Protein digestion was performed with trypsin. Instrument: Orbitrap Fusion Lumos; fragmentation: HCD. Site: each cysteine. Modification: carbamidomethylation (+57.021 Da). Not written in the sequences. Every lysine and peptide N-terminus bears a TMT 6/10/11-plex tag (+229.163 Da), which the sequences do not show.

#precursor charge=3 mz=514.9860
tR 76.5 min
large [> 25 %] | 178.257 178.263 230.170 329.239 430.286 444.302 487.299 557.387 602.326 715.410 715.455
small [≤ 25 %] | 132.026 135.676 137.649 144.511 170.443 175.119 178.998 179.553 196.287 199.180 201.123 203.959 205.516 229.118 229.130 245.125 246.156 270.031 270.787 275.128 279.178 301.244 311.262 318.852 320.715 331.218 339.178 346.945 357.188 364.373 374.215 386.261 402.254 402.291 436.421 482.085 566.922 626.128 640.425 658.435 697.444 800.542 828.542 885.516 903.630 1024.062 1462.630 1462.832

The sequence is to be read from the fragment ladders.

The precursor sits at m/z 514.9860 with charge 3+, so the neutral mass is 1541.936 Da.

The y series goes from the C-terminus, and its starting value is water plus a proton (19.018):
y1 175.119: +156.101 = R
y2 246.156: +71.037 = A
y3 374.215: +128.059 = Q
y4 487.299: +113.084 = L/I
y5 602.326: +115.027 = D
y6 715.410: +113.084 = L/I
y8 885.516: +170.106 = maybe A + V, or G + L/I; order not shown
The last y ion falls 657.43 short of MH+, which corresponds to a gap of unknown composition

From a start of one proton (1.007), the b ions read from the N-terminal end:
b1 331.218: +330.211 = T with the terminal +229.16
b2 444.302: +113.084 = L/I
b3 557.387: +113.085 = L/I
b4 658.435: +101.048 = T
b5 715.455: +57.020 = G
b6 828.542: +113.087 = L/I

The spectrum matches TLLTGLLDLQAR, whose calculated mass is 1541.934 Da. Telling L from I takes more than these masses.

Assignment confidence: confident, 99%
Peak labels: 175.119: y1, 246.156: y2, 374.215: y3, 487.299: y4, 602.326: y5, 715.410: y6, 885.516: y8, 331.218: b1, 444.302: b2, 557.387: b3, 658.435: b4, 715.455: b5, 828.542: b6, 229.130: y2-NH3, 357.188: y3-NH3, 640.425: b4-H2O, 697.444: b5-H2O, 800.542: a6, 201.123: internal LD-CO, 229.118: internal LD, 230.170: intact tag